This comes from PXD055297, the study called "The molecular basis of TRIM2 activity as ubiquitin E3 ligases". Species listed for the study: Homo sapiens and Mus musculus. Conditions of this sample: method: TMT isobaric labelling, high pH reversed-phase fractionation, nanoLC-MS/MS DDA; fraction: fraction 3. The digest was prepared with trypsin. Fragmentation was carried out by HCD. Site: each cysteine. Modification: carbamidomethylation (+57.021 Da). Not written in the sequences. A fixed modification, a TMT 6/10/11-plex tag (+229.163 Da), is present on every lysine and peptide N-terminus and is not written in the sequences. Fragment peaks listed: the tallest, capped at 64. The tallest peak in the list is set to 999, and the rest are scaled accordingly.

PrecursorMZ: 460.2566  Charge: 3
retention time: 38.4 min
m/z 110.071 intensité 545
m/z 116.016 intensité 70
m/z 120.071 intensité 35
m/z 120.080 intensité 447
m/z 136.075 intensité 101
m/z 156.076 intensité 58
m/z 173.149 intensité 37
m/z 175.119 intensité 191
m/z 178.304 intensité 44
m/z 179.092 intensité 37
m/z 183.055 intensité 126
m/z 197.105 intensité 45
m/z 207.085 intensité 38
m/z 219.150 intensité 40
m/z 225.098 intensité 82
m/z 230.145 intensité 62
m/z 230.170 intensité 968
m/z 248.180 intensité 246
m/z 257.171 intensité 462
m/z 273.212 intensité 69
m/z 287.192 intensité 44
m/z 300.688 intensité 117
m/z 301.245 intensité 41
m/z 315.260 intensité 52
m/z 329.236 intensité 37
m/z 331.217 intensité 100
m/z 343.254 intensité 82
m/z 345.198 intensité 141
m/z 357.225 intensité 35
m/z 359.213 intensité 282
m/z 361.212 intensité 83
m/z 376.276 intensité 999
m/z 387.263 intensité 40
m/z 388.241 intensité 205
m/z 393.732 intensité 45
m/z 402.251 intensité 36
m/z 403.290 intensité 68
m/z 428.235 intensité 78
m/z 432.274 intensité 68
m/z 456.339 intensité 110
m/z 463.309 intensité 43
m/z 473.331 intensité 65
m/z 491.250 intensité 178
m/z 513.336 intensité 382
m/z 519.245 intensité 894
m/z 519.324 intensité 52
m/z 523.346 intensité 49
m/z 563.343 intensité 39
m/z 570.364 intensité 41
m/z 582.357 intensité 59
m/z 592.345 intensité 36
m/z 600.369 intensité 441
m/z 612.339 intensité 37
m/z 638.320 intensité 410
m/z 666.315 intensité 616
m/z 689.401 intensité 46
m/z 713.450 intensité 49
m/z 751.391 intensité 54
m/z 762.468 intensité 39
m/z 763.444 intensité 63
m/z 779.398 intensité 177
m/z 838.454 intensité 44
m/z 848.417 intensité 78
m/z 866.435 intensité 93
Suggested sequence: ECFLSHK [high, 99%]
Formula: C56[13C]8H101N13[15N]2O16S
Theoretical neutral mass: 1377.7481 Da
Error: -0.1 ppm
Neutral mass: 1377.748 Da
Fragment matches: immonium H at 110.071, immonium F at 120.080, int(SH-CO) at 197.105, int(SH) at 225.098, whole tag at 230.170, y2++ at 257.171, y3++ at 300.688, a1 at 331.217, b1 at 359.213, y1 at 376.276, a2 at 491.250, y2 at 513.336, b2 at 519.245, y3-H2O at 582.357, y3 at 600.369, a3 at 638.320, b3 at 666.315, y4 at 713.450, b4 at 779.398, b5-H2O at 848.417, b5 at 866.435